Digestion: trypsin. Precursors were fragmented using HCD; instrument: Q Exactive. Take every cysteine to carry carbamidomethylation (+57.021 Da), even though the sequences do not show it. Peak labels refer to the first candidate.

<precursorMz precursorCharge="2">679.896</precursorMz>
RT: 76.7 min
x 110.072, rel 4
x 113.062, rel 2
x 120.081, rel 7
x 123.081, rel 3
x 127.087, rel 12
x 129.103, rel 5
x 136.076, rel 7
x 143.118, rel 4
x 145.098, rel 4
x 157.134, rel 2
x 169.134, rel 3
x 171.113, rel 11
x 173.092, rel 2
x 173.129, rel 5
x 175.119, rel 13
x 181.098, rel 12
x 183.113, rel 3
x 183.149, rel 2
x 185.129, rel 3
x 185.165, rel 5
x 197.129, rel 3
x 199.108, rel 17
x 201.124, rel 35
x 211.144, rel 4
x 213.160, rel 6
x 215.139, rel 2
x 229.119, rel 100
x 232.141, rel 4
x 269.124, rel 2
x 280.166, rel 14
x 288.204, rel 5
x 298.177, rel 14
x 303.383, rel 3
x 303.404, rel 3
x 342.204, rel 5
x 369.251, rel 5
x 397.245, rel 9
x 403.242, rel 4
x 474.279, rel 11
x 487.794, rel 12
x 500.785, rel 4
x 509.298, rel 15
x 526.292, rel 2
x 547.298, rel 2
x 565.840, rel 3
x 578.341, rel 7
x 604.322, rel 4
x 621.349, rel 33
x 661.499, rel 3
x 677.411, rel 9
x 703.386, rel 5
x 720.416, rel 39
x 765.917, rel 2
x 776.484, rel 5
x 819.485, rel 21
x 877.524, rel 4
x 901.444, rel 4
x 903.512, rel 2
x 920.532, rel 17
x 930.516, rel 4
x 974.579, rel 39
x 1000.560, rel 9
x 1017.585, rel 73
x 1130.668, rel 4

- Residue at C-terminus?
  Residue: arginine (R).

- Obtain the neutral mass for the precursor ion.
  1357.777 Da. Working: subtract the proton mass 1.00728 from the m/z, then multiply by 2.

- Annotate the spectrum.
  175.119,y1+
232.141,y2+
403.242,y3+
474.279,y4+
621.349,y5+
720.416,y6+
819.485,y7+
920.532,y8+
1017.585,y9+
509.298,y9++
1130.668,y10+
565.840,y10++
229.119,b2+
342.204,b3+
604.322,y5-NH3+
703.386,y6-NH3+
903.512,y8-NH3+
1000.560,y9-NH3+
500.785,y9-NH3++
201.124,a2+
171.113,int PT-CO
181.098,int PT-H2O
183.149,int IP-CO
199.108,int PT
211.144,int IP
280.166,int PTV-H2O
298.177,int PTV
397.245,int PTVV
120.081,imm F

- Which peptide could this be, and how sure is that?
  VEIPTVVFAK(carb)GR - fairly confident, 90%

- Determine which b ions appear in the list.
  b2 and b3.

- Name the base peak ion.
  The m/z 229.119 peak is b2+, meaning the first 2 residues (VE), charge 1+.

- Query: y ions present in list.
  y1, y2, y3, y4, y5, y6, y7, y8, y9 and y10.

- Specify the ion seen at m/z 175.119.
  What appears at m/z 175.119 is y1+, namely the last residue (R), charge 1+.